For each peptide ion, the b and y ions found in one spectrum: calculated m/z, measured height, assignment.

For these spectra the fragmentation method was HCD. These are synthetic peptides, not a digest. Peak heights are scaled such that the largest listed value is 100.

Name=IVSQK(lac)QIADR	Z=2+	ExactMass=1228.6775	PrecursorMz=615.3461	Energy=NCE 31
#Ion m/z,abundance %,ion
175.12,26,y1
213.16,36,b2
290.15,9,y2
300.19,4,b3
301.67,1,y5++
361.18,19,y3
401.72,6,y6++
428.25,2,b4
465.75,4,y7++
474.27,21,y4
509.27,8,y8++
558.80,4,y9++
602.33,25,y5
628.37,1,b5
756.43,2,b6
802.44,37,y6
869.51,1,b7
930.50,10,y7
1017.53,100,y8
1055.57,1,b9
1116.60,8,y9
END

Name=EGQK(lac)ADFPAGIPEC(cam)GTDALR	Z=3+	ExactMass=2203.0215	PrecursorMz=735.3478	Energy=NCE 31
#Ion m/z,abundance %,ion
175.12,100,y1
187.07,4,b2
288.20,57,y2
315.13,33,b3
351.16,2,b6++
359.24,61,y3
461.21,3,y8++
473.22,27,b8++
474.27,11,y4
508.74,3,b9++
537.25,11,b10++
575.31,21,y5
586.28,28,b5
594.79,10,y11++
630.31,5,y12++
632.34,51,y6
642.32,14,b12++
678.83,3,y13++
701.31,21,b6
809.88,36,y15++
848.38,70,b7
921.41,3,y8
945.43,6,b8
1015.46,2,b19++
1016.47,2,b9
1038.00,22,y19++
1073.49,57,b10
1186.57,14,b11
1283.63,1,b12
END

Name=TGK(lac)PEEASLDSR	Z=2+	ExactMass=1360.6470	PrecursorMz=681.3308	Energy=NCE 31
#Ion m/z,abundance %,ion
159.08,2,b2
175.12,29,y1
262.15,23,y2
324.67,1,y6++
359.19,52,b3
377.18,1,y3
389.19,1,y7++
436.70,1,b8++
453.71,1,y8++
456.25,8,b4
490.26,14,y4
502.24,18,y9++
577.29,5,y5
585.29,1,b5
602.30,6,y10++
648.33,10,y6
777.37,11,y7
785.37,3,b7
906.42,6,y8
1003.47,100,y9
1100.51,3,b10
1187.54,1,b11
END

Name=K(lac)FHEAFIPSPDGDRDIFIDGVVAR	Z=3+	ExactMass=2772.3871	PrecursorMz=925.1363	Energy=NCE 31
#Ion m/z,abundance %,ion
175.12,100,y1
246.16,1,y2
348.19,8,b2
365.22,1,y7++
485.25,13,b3
501.31,41,y5
565.29,1,b9++
616.34,9,y6
630.86,1,y11++
685.33,6,b5
716.88,11,y13++
729.43,7,y7
774.39,1,y14++
832.40,10,b6
866.44,1,y16++
876.49,1,y8
914.96,8,y17++
945.48,9,b7
949.46,4,b16++
971.51,7,y18++
989.58,2,y9
1045.04,11,y19++
1079.53,1,b18++
1080.56,10,y20++
1129.57,1,b9
1145.08,10,y21++
1213.61,10,y22++
1215.09,3,b21++
1260.71,1,y11
1264.63,28,b22++
1287.14,1,y23++
1341.65,1,b11
1513.70,1,b13
END

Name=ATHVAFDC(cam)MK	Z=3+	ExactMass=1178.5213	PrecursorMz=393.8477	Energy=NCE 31
#Ion m/z,abundance %,ion
147.11,100,y1
173.09,4,b2
240.63,3,b5++
277.11,3,y4++
278.15,16,y2
310.15,32,b3
314.17,15,b6++
409.22,19,b4
438.18,24,y3
480.26,19,b5
553.21,40,y4
554.75,9,y9++
627.32,4,b6
700.28,20,y5
742.35,5,b7
771.32,14,y6
870.38,11,y7
END

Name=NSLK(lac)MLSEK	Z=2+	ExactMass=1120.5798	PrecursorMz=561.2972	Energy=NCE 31
#Ion m/z,abundance %,ion
147.11,100,y1
202.08,51,b2
258.14,36,b4++
276.16,34,y2
304.16,3,y5++
315.17,17,b3
363.19,45,y3
380.21,14,b6++
404.22,30,y6++
423.72,7,b7++
460.76,4,y7++
476.27,45,y4
504.28,14,y8++
515.28,25,b4
607.31,79,y5
759.41,5,b6
807.43,81,y6
1007.54,6,y8
END